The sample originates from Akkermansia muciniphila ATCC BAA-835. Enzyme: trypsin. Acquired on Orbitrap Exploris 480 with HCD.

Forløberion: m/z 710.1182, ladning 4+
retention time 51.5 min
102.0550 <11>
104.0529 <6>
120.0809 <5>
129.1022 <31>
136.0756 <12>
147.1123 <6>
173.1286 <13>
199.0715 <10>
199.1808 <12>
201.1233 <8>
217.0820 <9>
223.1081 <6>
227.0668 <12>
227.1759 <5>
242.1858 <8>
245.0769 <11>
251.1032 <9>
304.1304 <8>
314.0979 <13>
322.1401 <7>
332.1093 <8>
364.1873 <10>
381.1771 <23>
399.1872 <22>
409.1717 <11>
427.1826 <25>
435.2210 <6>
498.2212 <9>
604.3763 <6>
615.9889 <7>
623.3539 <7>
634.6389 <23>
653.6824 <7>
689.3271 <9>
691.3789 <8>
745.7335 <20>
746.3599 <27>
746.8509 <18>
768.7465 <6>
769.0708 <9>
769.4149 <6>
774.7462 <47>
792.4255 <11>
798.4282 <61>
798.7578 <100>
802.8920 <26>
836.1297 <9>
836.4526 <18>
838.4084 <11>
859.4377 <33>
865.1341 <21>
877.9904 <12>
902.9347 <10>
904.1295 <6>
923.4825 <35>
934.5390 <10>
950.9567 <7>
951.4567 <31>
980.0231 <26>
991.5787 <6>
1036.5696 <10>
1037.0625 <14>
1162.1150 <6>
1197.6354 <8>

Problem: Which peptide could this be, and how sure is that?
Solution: EDSLASYILKILNGSEEMRKYSYK (prob. 0.99)

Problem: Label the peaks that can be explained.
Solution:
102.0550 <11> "a1"
104.0529 <6> "immonium M"
120.0809 <5> "none"
129.1022 <31> "y1-H2O"
136.0756 <12> "immonium Y"
147.1123 <6> "y1"
173.1286 <13> "SL-CO internal"
199.0715 <10> "none"
199.1808 <12> "IL-CO internal"
201.1233 <8> "SL internal"
217.0820 <9> "a2"
223.1081 <6> "SY-CO internal"
227.0668 <12> "b2-H2O"
227.1759 <5> "IL internal"
242.1858 <8> "LK internal"
245.0769 <11> "b2"
251.1032 <9> "SY internal"
304.1304 <8> "ASY-H2O internal"
314.0979 <13> "b3-H2O"
322.1401 <7> "ASY internal"
332.1093 <8> "b3"
364.1873 <10> "SYI internal"
381.1771 <23> "none"
399.1872 <22> "none"
409.1717 <11> "none"
427.1826 <25> "b4-H2O"
435.2210 <6> "LASY internal"
498.2212 <9> "b5-H2O"
604.3763 <6> "none"
615.9889 <7> "y15³⁺"
623.3539 <7> "none"
634.6389 <23> "none"
653.6824 <7> "y16³⁺"
689.3271 <9> "y11²⁺"
691.3789 <8> "y17³⁺"
745.7335 <20> "y18³⁺"
746.3599 <27> "none"
746.8509 <18> "none"
768.7465 <6> "none"
769.0708 <9> "none"
769.4149 <6> "none"
774.7462 <47> "y19³⁺"
792.4255 <11> "none"
798.4282 <61> "y20³⁺"
798.7578 <100> "y20³⁺ iso1"
802.8920 <26> "y13²⁺"
836.1297 <9> "none"
836.4526 <18> "none"
838.4084 <11> "none"
859.4377 <33> "y14²⁺"
865.1341 <21> "y22³⁺"
877.9904 <12> "none"
902.9347 <10> "none"
904.1295 <6> "none"
923.4825 <35> "y15²⁺"
934.5390 <10> "none"
950.9567 <7> "none"
951.4567 <31> "none"
980.0231 <26> "y16²⁺"
991.5787 <6> "none"
1036.5696 <10> "y17²⁺"
1037.0625 <14> "y17²⁺ iso1"
1162.1150 <6> "none"
1197.6354 <8> "none"